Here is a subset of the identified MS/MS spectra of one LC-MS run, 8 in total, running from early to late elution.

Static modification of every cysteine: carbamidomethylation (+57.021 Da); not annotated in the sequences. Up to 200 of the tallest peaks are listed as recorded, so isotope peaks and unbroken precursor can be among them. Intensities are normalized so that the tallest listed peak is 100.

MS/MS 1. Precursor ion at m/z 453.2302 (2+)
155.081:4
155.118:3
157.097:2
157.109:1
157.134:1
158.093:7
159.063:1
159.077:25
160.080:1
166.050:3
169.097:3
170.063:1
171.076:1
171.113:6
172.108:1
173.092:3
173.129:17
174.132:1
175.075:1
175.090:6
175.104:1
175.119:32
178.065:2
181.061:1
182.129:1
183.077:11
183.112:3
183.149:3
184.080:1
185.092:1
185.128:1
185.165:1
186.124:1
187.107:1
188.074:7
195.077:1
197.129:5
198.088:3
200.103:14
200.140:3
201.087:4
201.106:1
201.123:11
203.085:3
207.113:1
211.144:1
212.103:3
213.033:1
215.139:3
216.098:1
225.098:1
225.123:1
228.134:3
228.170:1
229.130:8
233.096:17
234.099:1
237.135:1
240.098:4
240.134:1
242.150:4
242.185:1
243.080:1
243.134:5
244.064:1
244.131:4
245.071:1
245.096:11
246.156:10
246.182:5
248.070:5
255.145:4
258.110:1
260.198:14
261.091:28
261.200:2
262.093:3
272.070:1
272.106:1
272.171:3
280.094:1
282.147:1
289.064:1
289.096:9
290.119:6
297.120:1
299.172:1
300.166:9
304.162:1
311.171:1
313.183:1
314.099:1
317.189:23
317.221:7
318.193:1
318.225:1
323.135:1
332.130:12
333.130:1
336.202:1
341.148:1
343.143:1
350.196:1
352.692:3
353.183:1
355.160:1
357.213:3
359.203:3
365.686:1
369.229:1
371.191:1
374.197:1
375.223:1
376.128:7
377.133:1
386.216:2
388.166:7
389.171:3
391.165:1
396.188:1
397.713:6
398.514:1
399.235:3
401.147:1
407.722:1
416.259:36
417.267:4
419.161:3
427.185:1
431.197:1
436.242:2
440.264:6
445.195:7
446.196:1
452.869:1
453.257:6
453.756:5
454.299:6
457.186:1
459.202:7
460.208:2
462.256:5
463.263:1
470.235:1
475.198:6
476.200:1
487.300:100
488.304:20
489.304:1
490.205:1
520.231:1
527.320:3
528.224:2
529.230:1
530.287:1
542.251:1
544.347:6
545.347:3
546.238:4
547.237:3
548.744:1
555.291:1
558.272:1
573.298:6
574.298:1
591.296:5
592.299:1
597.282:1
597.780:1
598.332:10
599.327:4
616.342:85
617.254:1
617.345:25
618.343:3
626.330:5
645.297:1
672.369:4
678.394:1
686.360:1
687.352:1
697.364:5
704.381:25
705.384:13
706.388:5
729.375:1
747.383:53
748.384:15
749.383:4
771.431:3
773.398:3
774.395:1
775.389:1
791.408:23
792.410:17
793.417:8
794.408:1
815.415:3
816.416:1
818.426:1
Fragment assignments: 157.109 [y1-H2O], 158.093 [y1-NH3], 159.077 [b2], 160.080 [b2 M+1], 171.113 [int AV], 173.092 [int EA-CO], 175.090 [int AM-CO], 175.119 [y1], 183.077 [int EA-H2O], 184.080 [int EA-H2O M+1], 201.087 [int EA], 203.085 [int AM], 229.130 [y2-NH3], 233.096 [int ME-CO], 234.099 [int ME-CO M+1], 242.150 [int AVA], 243.080 [int ME-H2O], 246.156 [y2], 261.091 [int ME], 262.093 [int ME M+1], 272.106 [b3-H2O], 290.119 [b3], 300.166 [y3-NH3], 317.189 [y3], 318.193 [y3 M+1], 332.130 [int AME], 333.130 [int AME M+1], 365.686 [y7-NH3^2], 371.191 [int EAVA], 374.197 [y7^2], 391.165 [a4], 399.235 [y4-NH3], 401.147 [b4-H2O], 416.259 [y4], 417.267 [y4 M+1], 419.161 [b4], 431.197 [int MEAV], 487.300 [y5], 488.304 [y5 M+1], 489.304 [y5 M+2], 598.332 [y6-H2O], 616.342 [y6], 617.345 [y6 M+1], 618.343 [y6 M+2], 729.375 [y7-H2O], 747.383 [y7], 748.384 [y7 M+1], 749.383 [y7 M+2], 818.426 [y8]
Peptide call: SAMEAVAAR (prob. 99%)
Calculated mass: 904.4437 Da; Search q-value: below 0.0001
Probable second peptide in the scan: LSCQVAVK [z=2] - 201.123 [b2], 246.182 [y2], 317.221 [y3], 544.347 [y5], 704.381 [y6], 791.408 [y7]

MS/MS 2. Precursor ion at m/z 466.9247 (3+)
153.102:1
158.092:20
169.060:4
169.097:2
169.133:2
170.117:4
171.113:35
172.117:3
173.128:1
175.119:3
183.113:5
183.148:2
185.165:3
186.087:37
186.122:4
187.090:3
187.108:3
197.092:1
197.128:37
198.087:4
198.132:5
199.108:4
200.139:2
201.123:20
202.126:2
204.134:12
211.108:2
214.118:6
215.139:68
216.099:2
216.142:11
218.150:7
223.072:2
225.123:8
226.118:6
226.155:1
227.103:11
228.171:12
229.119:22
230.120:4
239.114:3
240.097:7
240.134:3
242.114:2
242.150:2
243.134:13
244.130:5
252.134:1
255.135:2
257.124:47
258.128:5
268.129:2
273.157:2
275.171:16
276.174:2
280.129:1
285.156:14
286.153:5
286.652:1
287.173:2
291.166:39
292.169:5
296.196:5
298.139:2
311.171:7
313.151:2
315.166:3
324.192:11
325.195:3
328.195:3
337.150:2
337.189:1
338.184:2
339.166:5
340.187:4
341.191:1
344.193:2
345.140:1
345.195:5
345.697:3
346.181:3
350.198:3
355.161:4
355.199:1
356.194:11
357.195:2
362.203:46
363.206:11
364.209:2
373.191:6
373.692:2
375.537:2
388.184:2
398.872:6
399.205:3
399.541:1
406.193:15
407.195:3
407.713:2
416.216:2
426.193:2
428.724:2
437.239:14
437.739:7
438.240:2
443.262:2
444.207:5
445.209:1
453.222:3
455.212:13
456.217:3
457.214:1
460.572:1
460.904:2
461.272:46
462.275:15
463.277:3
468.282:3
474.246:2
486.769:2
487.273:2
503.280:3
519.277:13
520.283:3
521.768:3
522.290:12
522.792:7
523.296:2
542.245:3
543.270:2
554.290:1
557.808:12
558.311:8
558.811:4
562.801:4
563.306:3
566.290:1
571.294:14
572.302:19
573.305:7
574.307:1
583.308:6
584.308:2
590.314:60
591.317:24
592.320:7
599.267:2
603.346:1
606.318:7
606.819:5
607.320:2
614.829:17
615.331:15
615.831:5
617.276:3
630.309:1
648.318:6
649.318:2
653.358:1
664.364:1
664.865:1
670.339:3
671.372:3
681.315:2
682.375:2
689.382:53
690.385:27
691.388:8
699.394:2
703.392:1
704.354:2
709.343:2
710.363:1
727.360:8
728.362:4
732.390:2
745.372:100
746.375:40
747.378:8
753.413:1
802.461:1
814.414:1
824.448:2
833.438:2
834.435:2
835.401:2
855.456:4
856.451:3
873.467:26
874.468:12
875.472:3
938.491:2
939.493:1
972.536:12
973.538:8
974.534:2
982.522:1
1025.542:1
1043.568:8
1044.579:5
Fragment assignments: 153.102 [b2-H2O], 171.113 [b2], 172.117 [b2 M+1], 186.122 [y2-H2O], 187.108 [y2-NH3], 204.134 [y2], 242.150 [int AAV], 257.124 [int NAA], 258.128 [int NAA M+1], 268.129 [b3-NH3], 273.157 [y3-H2O], 285.156 [b3], 291.166 [y3], 292.169 [y3 M+1], 328.195 [a4], 337.189 [int KPE-H2O], 338.184 [b4-H2O], 339.166 [b4-NH3], 340.187 [int PEI], 341.191 [int PEI M+1], 355.199 [int KPE], 356.194 [b4], 357.195 [b4 M+1], 373.191 [y7^2], 373.692 [y7^2 M+1], 388.184 [y4-H2O], 406.193 [y4], 407.195 [y4 M+1], 428.724 [y8-NH3^2], 437.239 [y8^2], 437.739 [y8^2 M+1], 438.240 [y8^2 M+2], 455.212 [int PEID], 456.217 [int PEID M+1], 468.282 [int KPEI], 486.769 [y9^2], 487.273 [y9^2 M+1], 519.277 [y5], 520.283 [y5 M+1], 522.290 [y10^2], 522.792 [y10^2 M+1], 523.296 [y10^2 M+2], 542.245 [int PEIDS], 557.808 [y11^2], 558.311 [y11^2 M+1], 558.811 [y11^2 M+2], 599.267 [int PEIDSG], 606.318 [y12-NH3^2], 606.819 [y12-NH3^2 M+1], 607.320 [y12-NH3^2 M+2], 614.829 [y12^2], 615.331 [y12^2 M+1], 615.831 [y12^2 M+2], 630.309 [y6-H2O], 648.318 [y6], 649.318 [y6 M+1], 664.364 [y13^2], 664.865 [y13^2 M+1], 727.360 [y7-H2O], 728.362 [y7-H2O M+1], 745.372 [y7], 746.375 [y7 M+1], 747.378 [y7 M+2], 855.456 [y8-H2O], 873.467 [y8], 874.468 [y8 M+1], 875.472 [y8 M+2], 972.536 [y9], 973.538 [y9 M+1], 974.534 [y9 M+2], 1043.568 [y10], 1044.579 [y10 M+1]
Peptide call: AVNAAVKPEIDSGK (prob. 99%)
Calculated mass: 1397.7514 Da; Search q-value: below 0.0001
Probable second peptide in the scan: EIVEVSGAK [z=2] - 218.150 [y2], 243.134 [b2], 275.171 [y3], 362.203 [y4], 461.272 [y5], 590.314 [y6], 689.382 [y7], 802.461 [y8]

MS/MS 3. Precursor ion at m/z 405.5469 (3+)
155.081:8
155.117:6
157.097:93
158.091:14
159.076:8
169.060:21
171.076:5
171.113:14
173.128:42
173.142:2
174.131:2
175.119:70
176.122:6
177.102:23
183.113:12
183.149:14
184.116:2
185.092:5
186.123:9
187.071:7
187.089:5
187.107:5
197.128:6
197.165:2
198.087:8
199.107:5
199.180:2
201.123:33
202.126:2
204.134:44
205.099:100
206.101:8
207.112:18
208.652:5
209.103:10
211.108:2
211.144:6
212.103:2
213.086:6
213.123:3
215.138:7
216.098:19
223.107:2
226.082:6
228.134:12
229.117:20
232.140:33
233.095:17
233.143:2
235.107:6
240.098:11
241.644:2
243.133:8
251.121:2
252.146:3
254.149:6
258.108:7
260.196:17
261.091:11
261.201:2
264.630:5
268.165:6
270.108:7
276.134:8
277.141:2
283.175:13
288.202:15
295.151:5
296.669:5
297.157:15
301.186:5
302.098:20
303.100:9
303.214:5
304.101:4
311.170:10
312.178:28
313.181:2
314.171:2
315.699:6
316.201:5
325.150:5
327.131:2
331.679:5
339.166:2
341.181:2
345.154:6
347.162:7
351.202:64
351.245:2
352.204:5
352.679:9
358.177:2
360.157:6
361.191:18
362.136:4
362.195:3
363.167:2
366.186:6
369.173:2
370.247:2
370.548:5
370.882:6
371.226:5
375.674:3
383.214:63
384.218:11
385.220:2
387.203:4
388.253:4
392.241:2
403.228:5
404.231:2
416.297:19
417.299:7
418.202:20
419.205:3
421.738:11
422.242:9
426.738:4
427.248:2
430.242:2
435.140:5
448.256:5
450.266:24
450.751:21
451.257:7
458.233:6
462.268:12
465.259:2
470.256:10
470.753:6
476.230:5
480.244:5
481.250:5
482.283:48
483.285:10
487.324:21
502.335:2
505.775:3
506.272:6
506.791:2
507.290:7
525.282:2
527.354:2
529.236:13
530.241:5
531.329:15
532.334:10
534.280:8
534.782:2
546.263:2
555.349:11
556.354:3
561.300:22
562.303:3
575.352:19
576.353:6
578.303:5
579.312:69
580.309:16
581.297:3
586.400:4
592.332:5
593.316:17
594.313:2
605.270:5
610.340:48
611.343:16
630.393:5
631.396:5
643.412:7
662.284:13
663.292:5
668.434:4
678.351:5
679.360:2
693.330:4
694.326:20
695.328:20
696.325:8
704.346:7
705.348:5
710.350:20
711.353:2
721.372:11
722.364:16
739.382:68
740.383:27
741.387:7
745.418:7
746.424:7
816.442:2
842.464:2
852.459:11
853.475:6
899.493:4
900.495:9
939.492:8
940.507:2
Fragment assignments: 158.091 [y1-NH3], 175.119 [y1], 176.122 [y1 M+1], 177.102 [a2], 187.089 [b2-H2O], 198.087 [int GAS-H2O], 205.099 [b2], 206.101 [b2 M+1], 216.098 [int GAS], 241.644 [y4^2], 276.134 [b3], 295.151 [y2-NH3], 297.157 [y5-NH3^2], 312.178 [y2], 313.181 [y2 M+1], 345.154 [b4-H2O], 361.191 [y6-H2O^2], 363.167 [b4], 366.186 [y3-NH3], 383.214 [y3], 384.218 [y3 M+1], 385.220 [y3 M+2], 426.738 [y7^2], 458.233 [b5-H2O], 465.259 [y4-NH3], 470.256 [y8^2], 470.753 [y8^2 M+1], 482.283 [y4], 483.285 [y4 M+1], 505.775 [y9^2], 525.282 [y10-H2O^2], 534.280 [y10^2], 534.782 [y10^2 M+1], 593.316 [y5-NH3], 610.340 [y5], 611.343 [y5 M+1], 721.372 [y6-H2O], 722.364 [y6-NH3], 739.382 [y6], 740.383 [y6 M+1], 741.387 [y6 M+2], 852.459 [y7], 939.492 [y8]
Peptide call: FGASIEQVAHR (prob. 99%)
Calculated mass: 1213.6204 Da; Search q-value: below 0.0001
Probable second peptide in the scan: TMEVFGK [z=2] - 204.134 [y2], 233.095 [b2], 351.202 [y3], 362.136 [b3], 579.312 [y5], 710.350 [y6]

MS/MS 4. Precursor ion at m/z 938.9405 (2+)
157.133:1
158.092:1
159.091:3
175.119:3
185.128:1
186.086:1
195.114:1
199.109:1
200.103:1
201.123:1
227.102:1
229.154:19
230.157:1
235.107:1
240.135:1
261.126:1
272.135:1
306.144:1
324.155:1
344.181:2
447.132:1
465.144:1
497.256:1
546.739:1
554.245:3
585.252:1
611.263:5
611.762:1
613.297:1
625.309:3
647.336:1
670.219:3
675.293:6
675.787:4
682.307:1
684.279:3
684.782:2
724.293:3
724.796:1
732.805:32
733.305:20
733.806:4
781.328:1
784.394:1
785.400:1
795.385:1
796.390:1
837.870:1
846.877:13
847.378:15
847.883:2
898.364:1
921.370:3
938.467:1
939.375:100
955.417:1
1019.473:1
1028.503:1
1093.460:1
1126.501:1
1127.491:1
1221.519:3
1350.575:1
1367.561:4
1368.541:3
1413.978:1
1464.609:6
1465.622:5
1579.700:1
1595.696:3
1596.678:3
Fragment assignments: 157.133 [a2], 185.128 [b2], 229.154 [y2], 230.157 [y2 M+1], 306.144 [int PPE-H2O], 324.155 [int PPE], 344.181 [y3], 554.245 [int PPETE], 585.252 [int PETEQ], 682.307 [int PPETEQ], 837.870 [y14-H2O^2], 846.877 [y14^2], 847.378 [y14^2 M+1], 847.883 [y14^2 M+2], 898.364 [y7], 1595.696 [y13]
Peptide call: LAPPETEQICHEQDPL (prob. 90%)
Calculated mass: 1875.8673 Da; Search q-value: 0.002

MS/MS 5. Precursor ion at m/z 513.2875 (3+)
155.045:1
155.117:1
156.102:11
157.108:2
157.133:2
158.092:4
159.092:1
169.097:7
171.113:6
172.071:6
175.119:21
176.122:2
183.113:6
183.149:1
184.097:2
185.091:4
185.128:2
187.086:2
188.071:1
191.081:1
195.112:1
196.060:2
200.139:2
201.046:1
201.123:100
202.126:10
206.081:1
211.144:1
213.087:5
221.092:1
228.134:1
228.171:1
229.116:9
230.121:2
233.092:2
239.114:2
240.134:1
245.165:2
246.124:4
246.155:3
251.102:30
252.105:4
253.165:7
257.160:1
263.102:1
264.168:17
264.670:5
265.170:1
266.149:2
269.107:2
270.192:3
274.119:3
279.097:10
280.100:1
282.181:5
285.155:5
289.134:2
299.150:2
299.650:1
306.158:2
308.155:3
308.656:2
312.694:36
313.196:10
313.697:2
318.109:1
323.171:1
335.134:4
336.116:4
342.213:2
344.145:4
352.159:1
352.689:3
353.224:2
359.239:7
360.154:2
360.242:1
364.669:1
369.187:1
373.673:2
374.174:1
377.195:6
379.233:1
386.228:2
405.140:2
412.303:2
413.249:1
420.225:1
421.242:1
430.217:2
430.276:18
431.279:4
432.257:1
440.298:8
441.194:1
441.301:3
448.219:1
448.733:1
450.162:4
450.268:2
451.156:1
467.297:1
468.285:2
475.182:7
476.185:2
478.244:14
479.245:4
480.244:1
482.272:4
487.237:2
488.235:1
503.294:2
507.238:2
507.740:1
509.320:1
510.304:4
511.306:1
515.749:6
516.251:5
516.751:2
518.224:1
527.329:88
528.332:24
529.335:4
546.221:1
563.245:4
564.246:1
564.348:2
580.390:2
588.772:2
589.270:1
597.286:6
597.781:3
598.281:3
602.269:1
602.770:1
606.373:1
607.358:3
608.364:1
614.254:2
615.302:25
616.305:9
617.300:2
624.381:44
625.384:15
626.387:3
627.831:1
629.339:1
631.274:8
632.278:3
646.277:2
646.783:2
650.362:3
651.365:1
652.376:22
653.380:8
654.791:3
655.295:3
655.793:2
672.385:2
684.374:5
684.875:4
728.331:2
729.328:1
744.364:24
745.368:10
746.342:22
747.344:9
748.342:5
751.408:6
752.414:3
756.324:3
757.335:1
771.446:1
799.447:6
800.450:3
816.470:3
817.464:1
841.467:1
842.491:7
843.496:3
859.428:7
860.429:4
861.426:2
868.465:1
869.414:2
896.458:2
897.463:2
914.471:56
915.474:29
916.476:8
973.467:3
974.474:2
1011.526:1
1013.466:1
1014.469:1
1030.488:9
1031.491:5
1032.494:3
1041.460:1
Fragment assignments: 157.108 [y1-H2O], 157.133 [int AL-CO], 158.092 [y1-NH3], 169.097 [int PA], 171.113 [b2], 175.119 [y1], 176.122 [y1 M+1], 185.091 [int PD-CO], 185.128 [int AL], 195.112 [int PP], 213.087 [int PD], 246.155 [y2], 263.102 [int DF], 264.168 [y5^2], 264.670 [y5^2 M+1], 265.170 [y5^2 M+2], 266.149 [int PPA], 270.192 [int IR], 282.181 [int PAL], 312.694 [y6^2], 313.196 [y6^2 M+1], 313.697 [y6^2 M+2], 342.213 [y3-NH3], 359.239 [y3], 360.154 [int PDF], 360.242 [y3 M+1], 369.187 [int RPD], 379.233 [int PPAL], 412.303 [a4], 413.249 [y4-NH3], 430.276 [y4], 431.279 [y4 M+1], 440.298 [b4], 441.301 [b4 M+1], 448.733 [b8-H2O^2], 450.268 [int PPALA], 475.182 [int PDFD], 476.185 [int PDFD M+1], 482.272 [int IRPD], 510.304 [y5-NH3], 511.306 [y5-NH3 M+1], 527.329 [y5], 528.332 [y5 M+1], 529.335 [y5 M+2], 607.358 [y6-NH3], 608.364 [y6-NH3 M+1], 624.381 [y6], 625.384 [y6 M+1], 626.387 [y6 M+2], 627.831 [y11^2], 652.376 [b6], 653.380 [b6 M+1], 684.374 [y12^2], 684.875 [y12^2 M+1], 771.446 [a7], 799.447 [b7], 800.450 [b7 M+1], 868.465 [y8-H2O], 896.458 [b8-H2O], 897.463 [b8-H2O M+1], 914.471 [b8], 915.474 [b8 M+1], 916.476 [b8 M+2], 1011.526 [b9]
Peptide call: GLIRPDFDPPALAR (prob. 99%)
Calculated mass: 1536.8413 Da; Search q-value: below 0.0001
Probable second peptide in the scan: DIDYGNLMHTAMR [z=3] - 229.116 [b2], 306.158 [y2], 344.145 [b3], 377.195 [y3], 478.244 [y4], 615.302 [y5], 746.342 [y6], 859.428 [y7], 973.467 [y8], 1030.488 [y9]

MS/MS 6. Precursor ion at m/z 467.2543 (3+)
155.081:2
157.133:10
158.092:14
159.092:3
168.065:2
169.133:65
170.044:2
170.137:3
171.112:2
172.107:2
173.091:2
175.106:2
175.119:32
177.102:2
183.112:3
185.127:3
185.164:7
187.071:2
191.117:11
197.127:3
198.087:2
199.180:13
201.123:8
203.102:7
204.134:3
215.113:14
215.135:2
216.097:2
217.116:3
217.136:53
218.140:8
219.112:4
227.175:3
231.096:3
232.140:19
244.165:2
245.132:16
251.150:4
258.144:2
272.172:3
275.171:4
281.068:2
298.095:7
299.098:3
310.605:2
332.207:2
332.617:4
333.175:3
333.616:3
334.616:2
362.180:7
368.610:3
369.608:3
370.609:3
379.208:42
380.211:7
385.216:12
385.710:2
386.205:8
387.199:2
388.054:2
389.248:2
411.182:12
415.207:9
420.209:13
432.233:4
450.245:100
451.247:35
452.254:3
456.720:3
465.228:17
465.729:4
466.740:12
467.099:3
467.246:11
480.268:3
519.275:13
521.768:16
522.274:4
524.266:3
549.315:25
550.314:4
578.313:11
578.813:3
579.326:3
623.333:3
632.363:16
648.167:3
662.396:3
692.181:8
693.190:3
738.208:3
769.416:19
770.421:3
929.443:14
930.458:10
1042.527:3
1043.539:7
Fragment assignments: 217.136 [a2], 218.140 [a2 M+1], 245.132 [b2], 258.144 [y2-H2O], 333.175 [y3], 385.216 [y7^2], 411.182 [int LCH], 420.209 [y4], 432.233 [b7-H2O^2], 456.720 [y8-NH3^2], 465.228 [y8^2], 465.729 [y8^2 M+1], 519.275 [y5], 521.768 [y9^2], 522.274 [y9^2 M+1], 524.266 [int ILCH], 578.313 [y10^2], 578.813 [y10^2 M+1], 632.363 [y6], 769.416 [y7], 770.421 [y7 M+1], 929.443 [y8], 1042.527 [y9]
Peptide call: LMILCHLVSGEK (prob. 99%)
Calculated mass: 1398.7363 Da; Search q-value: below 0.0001

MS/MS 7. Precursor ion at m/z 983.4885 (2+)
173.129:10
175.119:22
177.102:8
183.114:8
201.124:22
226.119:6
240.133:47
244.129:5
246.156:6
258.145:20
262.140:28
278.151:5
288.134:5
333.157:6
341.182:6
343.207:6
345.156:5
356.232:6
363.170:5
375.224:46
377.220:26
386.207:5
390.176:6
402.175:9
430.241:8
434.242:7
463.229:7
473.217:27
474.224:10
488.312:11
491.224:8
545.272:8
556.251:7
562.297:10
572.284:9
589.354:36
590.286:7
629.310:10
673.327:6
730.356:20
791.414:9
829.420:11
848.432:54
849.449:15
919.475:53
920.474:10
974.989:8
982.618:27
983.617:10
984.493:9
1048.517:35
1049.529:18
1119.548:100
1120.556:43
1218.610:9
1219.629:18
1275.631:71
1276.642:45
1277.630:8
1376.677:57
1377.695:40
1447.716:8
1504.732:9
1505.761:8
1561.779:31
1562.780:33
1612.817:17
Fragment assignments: 173.129 [a2], 183.114 [b2-H2O], 201.124 [b2], 240.133 [b3-H2O], 244.129 [y2-H2O], 258.145 [b3], 262.140 [y2], 333.157 [int FGGA], 375.224 [y3], 488.312 [y4], 562.297 [a7], 572.284 [b7-H2O], 589.354 [y5], 590.286 [b7], 629.310 [y13-H2O^2], 673.327 [b8-H2O], 730.356 [b9-H2O], 791.414 [y7], 829.420 [b10-H2O], 848.432 [y8], 919.475 [y9], 920.474 [y9 M+1], 974.989 [prec-NH3^2], 1048.517 [y10], 1049.529 [y10 M+1], 1119.548 [y11], 1120.556 [y11 M+1], 1218.610 [y12], 1275.631 [y13], 1276.642 [y13 M+1], 1376.677 [y14], 1447.716 [y15], 1504.732 [y16], 1561.779 [y17], 1562.780 [y17 M+1]
Peptide call: VTGFGGATGVAEAGSDTILDK (prob. 99%)
Calculated mass: 1964.9691 Da; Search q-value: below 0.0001

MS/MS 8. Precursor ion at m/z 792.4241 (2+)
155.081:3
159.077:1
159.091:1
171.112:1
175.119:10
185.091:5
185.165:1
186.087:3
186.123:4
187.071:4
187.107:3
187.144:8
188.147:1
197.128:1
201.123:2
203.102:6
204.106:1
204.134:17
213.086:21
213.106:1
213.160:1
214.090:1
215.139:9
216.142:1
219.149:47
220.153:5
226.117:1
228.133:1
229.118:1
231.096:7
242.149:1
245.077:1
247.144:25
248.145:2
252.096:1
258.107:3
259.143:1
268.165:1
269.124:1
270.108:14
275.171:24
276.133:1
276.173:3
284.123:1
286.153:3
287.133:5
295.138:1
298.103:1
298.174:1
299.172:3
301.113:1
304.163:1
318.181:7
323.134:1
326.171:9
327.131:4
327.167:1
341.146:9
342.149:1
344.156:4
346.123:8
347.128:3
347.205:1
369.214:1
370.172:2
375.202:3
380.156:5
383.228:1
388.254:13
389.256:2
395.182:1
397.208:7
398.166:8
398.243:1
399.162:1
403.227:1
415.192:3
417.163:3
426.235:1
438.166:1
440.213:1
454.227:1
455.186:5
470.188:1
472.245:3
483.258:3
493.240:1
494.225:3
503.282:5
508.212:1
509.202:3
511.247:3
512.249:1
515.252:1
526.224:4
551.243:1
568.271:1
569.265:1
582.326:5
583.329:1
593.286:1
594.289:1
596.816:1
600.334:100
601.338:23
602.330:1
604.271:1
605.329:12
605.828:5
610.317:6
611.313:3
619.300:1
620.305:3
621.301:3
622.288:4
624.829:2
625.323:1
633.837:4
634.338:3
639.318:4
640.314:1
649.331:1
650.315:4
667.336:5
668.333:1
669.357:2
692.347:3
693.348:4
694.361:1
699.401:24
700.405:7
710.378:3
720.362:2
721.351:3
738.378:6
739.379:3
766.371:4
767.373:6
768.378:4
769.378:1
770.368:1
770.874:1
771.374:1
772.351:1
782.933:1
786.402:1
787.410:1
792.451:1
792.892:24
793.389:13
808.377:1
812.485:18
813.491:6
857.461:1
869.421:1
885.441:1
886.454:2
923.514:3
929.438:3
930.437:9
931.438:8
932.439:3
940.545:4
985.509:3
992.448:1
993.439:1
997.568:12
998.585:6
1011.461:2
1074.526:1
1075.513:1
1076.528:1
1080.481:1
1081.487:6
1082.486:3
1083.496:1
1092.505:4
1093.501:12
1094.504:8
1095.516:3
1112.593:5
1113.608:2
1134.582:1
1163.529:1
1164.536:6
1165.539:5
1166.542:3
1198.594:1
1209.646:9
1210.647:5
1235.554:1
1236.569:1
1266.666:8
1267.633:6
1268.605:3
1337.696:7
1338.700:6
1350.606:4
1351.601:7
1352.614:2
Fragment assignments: 155.081 [int GP], 171.112 [int VA], 185.091 [int PD-CO], 185.165 [int LV-CO], 186.087 [int GQ], 186.123 [y2-H2O], 187.107 [y2-NH3], 197.128 [int VP], 201.123 [int DI-CO], 204.134 [y2], 213.086 [int PD], 213.160 [int LV], 214.090 [int PD M+1], 219.149 [a2], 220.153 [a2 M+1], 226.117 [int AGP], 228.133 [int VAG], 229.118 [int DI], 242.149 [int QL], 247.144 [b2], 248.145 [b2 M+1], 270.108 [int GPD], 275.171 [y3], 276.173 [y3 M+1], 299.172 [int GQL], 301.113 [int DGQ], 318.181 [b3], 326.171 [int PDI], 327.131 [int GPDG], 341.146 [int AGPD], 342.149 [int AGPD M+1], 347.205 [a4], 375.202 [b4], 388.254 [y4], 389.256 [y4 M+1], 397.208 [int PDIA], 398.166 [int PDGQ], 454.227 [int PDIAG], 503.282 [y5], 511.247 [int PDGQL], 512.249 [int PDGQL M+1], 569.265 [b6-H2O], 582.326 [y6-H2O], 583.329 [y6-H2O M+1], 596.816 [y12-NH3^2], 600.334 [y6], 601.338 [y6 M+1], 605.329 [y12^2], 605.828 [y12^2 M+1], 610.317 [int PDGQLV], 624.829 [y13-H2O^2], 625.323 [y13-NH3^2], 633.837 [y13^2], 634.338 [y13^2 M+1], 669.357 [y14^2], 699.401 [y7], 700.405 [y7 M+1], 710.378 [y15-NH3^2], 812.485 [y8], 813.491 [y8 M+1], 885.441 [b9], 923.514 [y9-NH3], 940.545 [y9], 997.568 [y10], 1112.593 [y11], 1209.646 [y12], 1210.647 [y12 M+1], 1266.666 [y13], 1337.696 [y14], 1338.700 [y14 M+1]
Peptide call: FVAGPDGQLVPDIAGK (prob. 99%)
Calculated mass: 1582.8355 Da; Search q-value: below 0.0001

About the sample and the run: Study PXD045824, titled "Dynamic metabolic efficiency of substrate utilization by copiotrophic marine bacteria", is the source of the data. Species in the dataset: Alteromonas macleodii and Ruegeria pomeroyi DSS-3. Experimental condition: strain: DSS-3; material: cells; medium: acetate. Protease for the digest: trypsin. MS/MS acquired on Orbitrap Fusion.